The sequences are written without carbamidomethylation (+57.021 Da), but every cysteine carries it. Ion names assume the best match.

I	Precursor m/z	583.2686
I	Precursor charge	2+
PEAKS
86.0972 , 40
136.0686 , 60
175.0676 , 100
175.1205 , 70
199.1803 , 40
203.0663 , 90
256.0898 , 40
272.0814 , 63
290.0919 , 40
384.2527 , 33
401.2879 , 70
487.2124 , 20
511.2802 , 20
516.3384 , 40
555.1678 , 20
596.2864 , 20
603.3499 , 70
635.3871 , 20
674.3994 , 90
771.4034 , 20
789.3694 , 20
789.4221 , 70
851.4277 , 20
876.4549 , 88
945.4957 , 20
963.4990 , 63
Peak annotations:
mz,ion
175.1205,y1
401.2879,y3
603.3499,y5
674.3994,y6
789.4221,y7
876.4549,y8
963.4990,y9
203.0663,b2
771.4034,y7-H2O
86.0972,imm. L/I
Candidate peptides: {"SDSSDASDLLR": 0.99}
Modified residues: none
Elemental formula: C45H76N14O22
Explained intensity: 54%
Backbone bonds with an ion: 7 of 10
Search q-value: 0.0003
Measured neutral mass: 1164.523 Da

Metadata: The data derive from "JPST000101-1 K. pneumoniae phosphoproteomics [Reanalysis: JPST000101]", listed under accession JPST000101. Organism of origin: Klebsiella pneumoniae. Phosphoproteomics of bacteria using a phosphopeptide enrichment protocol designed to identify over 1000 phosphopeptides from a single bacterial sample, used to define serine/threonine phosphorylation motifs. Sample details: extract: phosphopeptide enrichment. Proteins were proteolysed with trypsin. Data were collected on TripleTOF 5600.